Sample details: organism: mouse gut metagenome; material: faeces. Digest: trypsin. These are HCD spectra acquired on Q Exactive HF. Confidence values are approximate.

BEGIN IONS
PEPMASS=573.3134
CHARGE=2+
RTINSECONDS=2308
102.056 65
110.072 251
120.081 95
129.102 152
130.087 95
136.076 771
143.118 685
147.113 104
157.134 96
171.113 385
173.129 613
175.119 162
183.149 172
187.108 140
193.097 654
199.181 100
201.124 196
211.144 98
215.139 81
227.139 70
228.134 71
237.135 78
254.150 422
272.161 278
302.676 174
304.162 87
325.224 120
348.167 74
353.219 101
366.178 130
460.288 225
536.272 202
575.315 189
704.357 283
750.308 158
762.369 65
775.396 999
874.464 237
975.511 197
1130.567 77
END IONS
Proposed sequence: GITVAEDTALR - 99%
Elemental formula: C48H84N14O18 | Calculated mass: 1144.6088 Da | Intensity explained: 56% | Cleavages seen: 7 of 10 | Neutral mass: 1144.612 Da
Ions assigned:
imm(E)	102.06
a2	143.12
b2	171.11
internal TV-CO	173.13
y1	175.12
internal TV	201.12
internal IT	215.14
b3-H2O	254.15
b3	272.16
b4-H2O	353.22
y4	460.29
y5	575.32
y6	704.36
y7	775.40
y8	874.46
y9	975.51